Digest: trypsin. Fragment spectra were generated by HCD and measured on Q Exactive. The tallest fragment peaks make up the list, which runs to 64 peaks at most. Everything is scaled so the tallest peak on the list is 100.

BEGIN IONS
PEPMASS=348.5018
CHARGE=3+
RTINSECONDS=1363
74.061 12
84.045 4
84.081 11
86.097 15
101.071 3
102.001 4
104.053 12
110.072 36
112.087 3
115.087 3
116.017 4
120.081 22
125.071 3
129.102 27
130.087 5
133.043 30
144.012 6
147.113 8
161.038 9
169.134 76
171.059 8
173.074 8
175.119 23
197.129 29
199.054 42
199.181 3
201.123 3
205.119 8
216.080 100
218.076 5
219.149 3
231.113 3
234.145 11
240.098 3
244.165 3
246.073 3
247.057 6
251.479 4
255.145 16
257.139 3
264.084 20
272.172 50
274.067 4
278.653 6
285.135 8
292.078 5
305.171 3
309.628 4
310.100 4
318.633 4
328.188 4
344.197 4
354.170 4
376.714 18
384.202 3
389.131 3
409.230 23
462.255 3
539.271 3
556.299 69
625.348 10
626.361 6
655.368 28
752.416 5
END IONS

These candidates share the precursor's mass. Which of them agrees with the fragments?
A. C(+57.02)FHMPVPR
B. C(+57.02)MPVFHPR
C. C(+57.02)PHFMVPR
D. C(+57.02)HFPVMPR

B. Ion matches (b and y): 2 for A, 12 for B, 2 for C and 2 for D.

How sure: secure, 99%
Peak annotations:
104.053  M immonium
110.072  H immonium
112.087  R-NH3 immonium
120.081  F immonium
133.043  a1
169.134  PV-CO internal
175.119  y1
197.129  PV internal
205.119  y3 2+
251.479  y6 3+
255.145  y2-NH3
257.139  FH-CO internal
264.084  a2
272.172  y2
274.067  b2-H2O
278.653  y4 2+
285.135  FH internal
292.078  b2
328.188  y5 2+
344.197  PVF internal
376.714  y6 2+
384.202  VFH internal
389.131  b3
409.230  y3
539.271  y4-NH3
556.299  y4
655.368  y5
752.416  y6